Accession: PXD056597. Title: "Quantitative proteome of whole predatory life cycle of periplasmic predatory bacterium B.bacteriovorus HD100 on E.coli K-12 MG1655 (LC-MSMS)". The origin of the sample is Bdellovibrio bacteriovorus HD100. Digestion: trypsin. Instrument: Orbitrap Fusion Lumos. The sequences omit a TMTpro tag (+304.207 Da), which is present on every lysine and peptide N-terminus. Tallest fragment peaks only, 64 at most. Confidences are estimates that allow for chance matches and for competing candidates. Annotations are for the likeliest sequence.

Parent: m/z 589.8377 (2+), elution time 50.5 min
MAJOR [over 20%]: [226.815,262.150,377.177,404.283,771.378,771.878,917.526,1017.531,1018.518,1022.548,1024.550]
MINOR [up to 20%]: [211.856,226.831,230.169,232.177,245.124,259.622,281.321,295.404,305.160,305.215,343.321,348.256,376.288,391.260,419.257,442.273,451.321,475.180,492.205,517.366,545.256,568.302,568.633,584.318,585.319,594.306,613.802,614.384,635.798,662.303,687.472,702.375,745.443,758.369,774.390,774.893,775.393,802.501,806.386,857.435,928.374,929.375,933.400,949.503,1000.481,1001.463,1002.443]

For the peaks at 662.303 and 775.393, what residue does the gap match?
The difference is 113.090, which corresponds to leucine or isoleucine (L/I), residue mass 113.084.

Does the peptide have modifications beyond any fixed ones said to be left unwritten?
No, none.

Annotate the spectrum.
245.124  y2-NH3
262.150  y2
305.215  whole tag
376.288  a1
377.177  y3
404.283  b1
475.180  y4-NH3
492.205  y4
517.366  b2
662.303  y6
687.472  b4
758.369  y7-NH3
775.393  y7
802.501  b5
917.526  b6

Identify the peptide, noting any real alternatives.
VLAVDDSR (confident)

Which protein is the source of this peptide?
histidine kinase (Bd1828, Q6MM20), residues 604 to 611.